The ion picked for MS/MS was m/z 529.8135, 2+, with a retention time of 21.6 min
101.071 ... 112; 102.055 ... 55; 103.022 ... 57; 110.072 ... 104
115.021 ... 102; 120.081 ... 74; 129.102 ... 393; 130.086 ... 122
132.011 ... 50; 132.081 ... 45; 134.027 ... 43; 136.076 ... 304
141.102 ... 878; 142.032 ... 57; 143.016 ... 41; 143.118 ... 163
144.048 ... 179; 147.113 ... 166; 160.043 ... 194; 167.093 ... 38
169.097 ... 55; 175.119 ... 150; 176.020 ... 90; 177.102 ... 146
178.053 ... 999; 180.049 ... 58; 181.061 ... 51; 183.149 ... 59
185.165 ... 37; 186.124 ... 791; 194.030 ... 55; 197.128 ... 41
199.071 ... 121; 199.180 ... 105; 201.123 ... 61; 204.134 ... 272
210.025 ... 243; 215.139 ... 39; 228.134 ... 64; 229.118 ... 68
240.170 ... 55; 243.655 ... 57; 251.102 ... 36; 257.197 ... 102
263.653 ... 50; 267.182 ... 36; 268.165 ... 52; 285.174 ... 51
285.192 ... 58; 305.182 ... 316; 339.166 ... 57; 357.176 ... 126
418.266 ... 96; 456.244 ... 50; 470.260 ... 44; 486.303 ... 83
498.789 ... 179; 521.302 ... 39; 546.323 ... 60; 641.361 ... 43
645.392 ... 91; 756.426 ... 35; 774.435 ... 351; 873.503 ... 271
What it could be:
- (+57.02)-KVEVQITGK (75%)
- K(+57.02)VEVQITGK (15%)
Measured neutral mass: 1057.612 Da
Matched peaks, taking the likeliest candidate: 186.12 is b1, 129.10 is y1-H2O, 774.44 is y7, 305.18 is y3, 204.13 is y2, 873.50 is y8, 147.11 is y1, 357.18 is int EVQ, 130.09 is y1-NH3, 101.07 is immonium Q, 257.20 is a2, 418.27 is y4, 645.39 is y6, 201.12 is y4-NH3 2+, 546.32 is y5, 285.19 is b2, 339.17 is int EVQ-H2O, 102.06 is immonium E, 268.17 is b2-NH3, 456.24 is int VEVQ, 470.26 is int EVQI, 641.36 is b5, 521.30 is precursor-NH3 2+, 267.18 is b2-H2O, 756.43 is y7-H2O

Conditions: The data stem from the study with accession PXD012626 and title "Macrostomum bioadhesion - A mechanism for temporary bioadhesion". Source organism: Macrostomum lignano. Sample details: strain: DV1; material: adhesive footprints. The proteins underwent trypsin digestion. Setup: Q Exactive, HCD.